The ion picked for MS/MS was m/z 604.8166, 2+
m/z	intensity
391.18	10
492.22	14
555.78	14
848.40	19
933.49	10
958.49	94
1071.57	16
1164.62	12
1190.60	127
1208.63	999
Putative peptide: HLTDAYFK(hib)K
Conf.: unlikely, 30%
Other contenders: HLTDAYFKK(hib) - unlikely, 5%
Same sequence; the site is what is uncertain.
Precursor neutral mass: 1207.619 Da
What each peak is under the best match:
m/z 1208.63: precursor
m/z 958.49: y_7
m/z 848.40: b_7
m/z 1071.57: y_8

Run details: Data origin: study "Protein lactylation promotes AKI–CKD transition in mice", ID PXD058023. Taxon: Mus musculus. The protease here was trypsin. The spectra were recorded on timsTOF Pro. The peak lists were processed by MaxQuant, which moves fragments of known charge to their 1+ m/z.